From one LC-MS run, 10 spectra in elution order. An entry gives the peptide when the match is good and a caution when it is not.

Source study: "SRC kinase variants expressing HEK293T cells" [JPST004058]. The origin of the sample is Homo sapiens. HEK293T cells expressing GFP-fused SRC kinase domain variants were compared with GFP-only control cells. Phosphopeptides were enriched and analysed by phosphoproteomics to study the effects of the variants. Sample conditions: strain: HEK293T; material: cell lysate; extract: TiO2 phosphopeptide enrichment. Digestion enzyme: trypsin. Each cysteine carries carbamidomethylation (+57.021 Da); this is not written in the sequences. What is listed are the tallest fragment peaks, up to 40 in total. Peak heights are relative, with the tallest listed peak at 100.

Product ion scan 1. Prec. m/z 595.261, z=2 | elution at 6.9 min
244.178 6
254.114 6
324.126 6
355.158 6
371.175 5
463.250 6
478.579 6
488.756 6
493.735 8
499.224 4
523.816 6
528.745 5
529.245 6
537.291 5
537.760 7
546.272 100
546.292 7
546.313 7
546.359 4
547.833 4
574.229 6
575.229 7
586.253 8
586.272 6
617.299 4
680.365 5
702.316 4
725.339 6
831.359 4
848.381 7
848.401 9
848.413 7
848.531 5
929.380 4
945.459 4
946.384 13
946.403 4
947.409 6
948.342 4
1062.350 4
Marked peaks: y_8-H3PO4 2+ 488.756, y_8-H2O 2+ 528.745, y_8-H2O 2+ iso1 529.245, precursor-H3PO4 2+ 546.272, y_4 574.229, precursor-H2O 2+ 586.253, y_5 702.316, y_6 831.359, b_7-H3PO4 848.381, y_7-H3PO4 848.413, y_7-NH3 929.380, y_7 946.384
Best match: DKDEKYS[+79.9663]PK
How sure: 95%
Alternatives: none found
Intensity explained: 52%; Protein: AT-rich interactive domain-containing protein 4B (ARID4B, Q4LE39); Order not shown by the fragments: D1-K2, Y6-K9

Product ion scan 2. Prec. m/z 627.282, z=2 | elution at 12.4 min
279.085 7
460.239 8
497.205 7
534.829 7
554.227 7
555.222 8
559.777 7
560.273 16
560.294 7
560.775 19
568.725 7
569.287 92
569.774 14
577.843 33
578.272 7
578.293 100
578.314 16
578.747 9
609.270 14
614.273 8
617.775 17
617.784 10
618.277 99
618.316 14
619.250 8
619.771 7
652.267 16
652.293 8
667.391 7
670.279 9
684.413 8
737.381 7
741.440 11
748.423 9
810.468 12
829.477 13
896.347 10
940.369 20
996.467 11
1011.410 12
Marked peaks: b_9 2+ 497.205, b_10 2+ 554.227, precursor-H3PO4 2+ 578.293, precursor-H2O 2+ 618.277, y_6-NH3 667.391, y_6 684.413, y_7 741.440, b_8 896.347
Best match: ESES[+79.9663]GGLRPNK
How sure: 75%
Alternatives: ES[+79.9663]ESGGLRPNK, 20%
Protein: Mediator of RNA polymerase II transcription subunit 8 (MED8, Q96G25)

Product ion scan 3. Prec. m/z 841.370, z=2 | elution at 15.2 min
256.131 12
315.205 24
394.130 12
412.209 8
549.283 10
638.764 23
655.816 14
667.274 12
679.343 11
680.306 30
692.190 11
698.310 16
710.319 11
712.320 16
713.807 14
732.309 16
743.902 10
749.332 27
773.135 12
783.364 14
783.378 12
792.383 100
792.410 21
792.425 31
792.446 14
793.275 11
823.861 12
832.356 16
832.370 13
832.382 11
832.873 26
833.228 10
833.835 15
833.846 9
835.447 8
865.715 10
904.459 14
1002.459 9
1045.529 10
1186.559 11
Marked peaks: b_3 256.131, y_3 315.205, b_8 679.343, y_6 680.306, y_13 2+ 713.807, y_14 2+ 749.332, precursor-H3PO4 2+ 792.383, precursor-H2O 2+ 832.370, b_9 835.447
Best match: SPAPGAPTRS[+79.9663]PST[+79.9663]PAK
How sure: 55%
Alternatives: SPAPGAPTRS[+79.9663]PS[+79.9663]TPAK, 35%; something unlisted, 10%
Protein: Myb-binding protein 1A (MYBBP1A, Q9BQG0)

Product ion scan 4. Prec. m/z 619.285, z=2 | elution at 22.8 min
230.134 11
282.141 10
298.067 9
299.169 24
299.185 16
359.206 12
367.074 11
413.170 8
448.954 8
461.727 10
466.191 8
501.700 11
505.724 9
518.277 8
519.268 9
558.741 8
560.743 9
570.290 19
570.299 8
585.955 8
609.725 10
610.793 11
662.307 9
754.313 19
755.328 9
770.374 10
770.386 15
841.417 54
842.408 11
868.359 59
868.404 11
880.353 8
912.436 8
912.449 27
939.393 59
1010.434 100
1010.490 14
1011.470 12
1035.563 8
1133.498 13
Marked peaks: b_3-NH3 282.141, b_3 299.169, y_3 359.206, y_9 2+ 505.724, precursor-H3PO4 2+ 570.290, y_6 754.313, y_7-H3PO4 770.374, y_8-H3PO4 841.417, y_7 868.359, y_9-H3PO4 912.449, y_8 939.393, y_9 1010.434
Best match: NLAANDLS[+79.9663]PSR
How sure: 99%
Alternatives: none found
Intensity explained: 59%; Protein: 5-cytosine rRNA methyltransferase NSUN4 (NSUN4, Q96CB9); Order not shown by the fragments: N1-L2, D6-S8, P9-R11

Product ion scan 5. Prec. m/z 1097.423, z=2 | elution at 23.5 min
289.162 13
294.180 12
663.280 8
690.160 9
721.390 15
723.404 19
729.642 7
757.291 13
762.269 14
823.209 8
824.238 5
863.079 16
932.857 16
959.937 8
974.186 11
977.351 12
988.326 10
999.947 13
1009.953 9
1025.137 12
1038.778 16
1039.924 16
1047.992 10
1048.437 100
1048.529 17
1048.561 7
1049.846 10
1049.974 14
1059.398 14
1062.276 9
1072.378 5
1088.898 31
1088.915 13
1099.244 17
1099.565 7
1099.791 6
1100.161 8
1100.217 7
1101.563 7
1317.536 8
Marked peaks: y_2 294.180, b_7 721.390, y_6 762.269, y_8-H2O 988.326, precursor-H3PO4 2+ 1048.437, precursor-NH3 2+ 1088.915, b_12 1317.536
Best match: NKPGPNIES[+79.9663]GNEDDDAS[+79.9663]FK
How sure: 60%
Alternatives: something unlisted, 40%

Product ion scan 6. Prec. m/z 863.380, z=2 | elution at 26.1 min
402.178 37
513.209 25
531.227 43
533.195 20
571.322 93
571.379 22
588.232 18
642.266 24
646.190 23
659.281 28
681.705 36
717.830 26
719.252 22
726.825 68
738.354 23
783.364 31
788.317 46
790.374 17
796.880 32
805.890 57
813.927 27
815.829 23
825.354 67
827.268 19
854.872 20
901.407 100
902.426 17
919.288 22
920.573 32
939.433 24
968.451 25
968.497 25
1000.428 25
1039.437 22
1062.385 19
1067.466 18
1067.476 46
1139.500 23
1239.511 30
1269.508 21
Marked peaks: b_3 402.178, b_4-H2O 513.209, b_4 531.227, y_5 571.322, b_6-NH3 642.266, b_6 659.281, y_13-H2O 2+ 717.830, y_13 2+ 726.825, y_14 2+ 783.364, b_7 788.317, y_7 825.354, precursor-NH3 2+ 854.872, b_8 901.407, y_9 1067.476
Best match: CLQEGAEISS[+79.9663]PAVER
How sure: 90%
Alternatives: CLQEGAEIS[+79.9663]SPAVER, 10%
Intensity explained: 51%; Protein: Zinc phosphodiesterase ELAC protein 2 (ELAC2, Q9BQ52); Order not shown by the fragments: G5-A6, S9-S10, P11-R15

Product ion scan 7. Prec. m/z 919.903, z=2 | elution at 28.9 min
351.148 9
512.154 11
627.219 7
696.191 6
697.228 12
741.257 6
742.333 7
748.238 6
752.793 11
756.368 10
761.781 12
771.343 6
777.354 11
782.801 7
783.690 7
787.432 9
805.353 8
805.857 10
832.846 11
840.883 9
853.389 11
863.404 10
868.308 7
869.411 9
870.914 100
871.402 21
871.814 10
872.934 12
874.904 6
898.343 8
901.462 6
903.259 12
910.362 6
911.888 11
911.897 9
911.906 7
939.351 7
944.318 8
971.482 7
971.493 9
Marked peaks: y_13-NH3 2+ 756.368, b_7 868.308, precursor-H3PO4 2+ 870.914, b_8 939.351, y_8 971.493
Best match: T[+79.9663]ESNQEVANPEHYIK
How sure: 40%
Alternatives: TES[+79.9663]NQEVANPEHYIK, 20%; something unlisted, 40%

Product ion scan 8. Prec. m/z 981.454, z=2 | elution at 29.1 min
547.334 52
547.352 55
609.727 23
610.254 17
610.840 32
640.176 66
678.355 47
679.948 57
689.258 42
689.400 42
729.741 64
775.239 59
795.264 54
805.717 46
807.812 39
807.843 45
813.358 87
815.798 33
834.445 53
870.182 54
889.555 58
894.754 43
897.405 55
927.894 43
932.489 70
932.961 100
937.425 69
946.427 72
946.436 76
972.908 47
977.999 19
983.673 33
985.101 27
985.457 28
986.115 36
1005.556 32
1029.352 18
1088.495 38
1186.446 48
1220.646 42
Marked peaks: b_6 547.334, b_8 689.400, y_15 2+ 813.358, y_17 2+ 897.405, y_18-NH3 2+ 937.425, y_10-H3PO4 1088.495
Best match: APPAPLAASEVT[+79.9663]NSNSAER
How sure: 30%
Alternatives: APPAPLAASEVTNS[+79.9663]NSAER, 25%; APPAPLAASEVTNSNS[+79.9663]AER, 20%; APPAPLAAS[+79.9663]EVTNSNSAER, 15%
Protein: Inner nuclear membrane protein Man1 (LEMD3, Q9Y2U8)

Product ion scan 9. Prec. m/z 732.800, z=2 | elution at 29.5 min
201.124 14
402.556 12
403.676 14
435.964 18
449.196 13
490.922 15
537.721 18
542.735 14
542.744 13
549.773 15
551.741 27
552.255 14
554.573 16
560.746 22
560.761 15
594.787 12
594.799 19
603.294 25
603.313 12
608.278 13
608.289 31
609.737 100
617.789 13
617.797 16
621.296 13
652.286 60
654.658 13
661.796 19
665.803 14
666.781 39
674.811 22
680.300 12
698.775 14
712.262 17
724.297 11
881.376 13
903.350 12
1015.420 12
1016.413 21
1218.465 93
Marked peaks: y_4 449.196, b_11-H3PO4 2+ 560.746, b_6-H2O 603.294, b_11 2+ 609.737, b_6 621.296, precursor-NH3 2+ 724.297, b_9 1016.413, b_11 1218.465
Best match: VHGEPTS[+79.9663]DLSDID
How sure: 80%
Alternatives: VHGEPT[+79.9663]SDLSDID, 5%; something unlisted, 15%
Protein: Bromodomain-containing protein 1 (BRD1, O95696)

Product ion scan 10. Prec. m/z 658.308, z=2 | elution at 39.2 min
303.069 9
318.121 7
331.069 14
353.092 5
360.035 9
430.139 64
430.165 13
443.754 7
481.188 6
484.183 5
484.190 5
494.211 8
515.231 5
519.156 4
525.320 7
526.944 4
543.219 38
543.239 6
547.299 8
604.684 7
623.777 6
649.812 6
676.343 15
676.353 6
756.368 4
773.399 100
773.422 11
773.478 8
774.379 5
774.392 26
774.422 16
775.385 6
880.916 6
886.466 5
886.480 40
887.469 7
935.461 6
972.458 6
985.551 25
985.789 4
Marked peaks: a_2 303.069, y_2-NH3 318.121, b_2 331.069, b_3 430.139, b_4 543.219, y_4 547.299, y_5 676.343, y_6-NH3 756.368, y_6 773.399, y_7 886.480, y_8 985.551
Best match: SY[+79.9663]VLPEVICR
How sure: 99%
Alternatives: none found
Intensity explained: 60%; Protein: DNA polymerase epsilon catalytic subunit A (POLE, Q07864); Order not shown by the fragments: S1-Y2, V7-R10